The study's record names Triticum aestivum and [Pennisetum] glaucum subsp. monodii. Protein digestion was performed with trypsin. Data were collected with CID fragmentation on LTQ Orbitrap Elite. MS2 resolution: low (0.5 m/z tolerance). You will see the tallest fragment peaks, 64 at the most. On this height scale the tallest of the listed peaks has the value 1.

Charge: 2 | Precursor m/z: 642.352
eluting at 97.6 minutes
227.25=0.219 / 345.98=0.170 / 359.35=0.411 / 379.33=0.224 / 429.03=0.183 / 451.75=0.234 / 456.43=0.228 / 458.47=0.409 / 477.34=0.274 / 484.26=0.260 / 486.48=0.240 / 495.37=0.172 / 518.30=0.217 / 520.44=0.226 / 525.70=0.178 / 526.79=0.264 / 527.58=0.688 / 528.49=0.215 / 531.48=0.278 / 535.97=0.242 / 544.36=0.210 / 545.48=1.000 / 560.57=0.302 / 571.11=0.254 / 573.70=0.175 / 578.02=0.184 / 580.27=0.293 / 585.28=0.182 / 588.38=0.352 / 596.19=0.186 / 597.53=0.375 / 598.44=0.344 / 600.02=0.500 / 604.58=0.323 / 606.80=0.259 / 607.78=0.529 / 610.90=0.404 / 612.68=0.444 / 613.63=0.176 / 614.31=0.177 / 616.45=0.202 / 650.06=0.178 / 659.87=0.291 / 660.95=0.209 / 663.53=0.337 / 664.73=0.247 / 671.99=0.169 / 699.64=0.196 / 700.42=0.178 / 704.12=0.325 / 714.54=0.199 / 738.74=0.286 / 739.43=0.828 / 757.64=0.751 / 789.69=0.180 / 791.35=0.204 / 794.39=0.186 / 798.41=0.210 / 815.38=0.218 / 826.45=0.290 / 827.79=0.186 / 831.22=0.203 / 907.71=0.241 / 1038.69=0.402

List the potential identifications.
[-17.0265]-QADTGAIVSVLAR (prob. 95%)

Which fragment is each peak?
359.35: y3, 379.33: y7++, 456.43: b5, 458.47: y4, 545.48: y5, 739.43: b8, 757.64: y7, 826.45: b9, 1038.69: b11

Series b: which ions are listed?
b5, b8, b9 and b11.

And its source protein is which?
Protein transport protein Sec24-like (CAMPLR22A2D_LOCUS123, A0A9R1EM34, Triticum aestivum), residues 793 to 805 (shared; other genes: 5).

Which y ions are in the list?
y3, y4, y5 and y7.

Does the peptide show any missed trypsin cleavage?
Zero missed sites.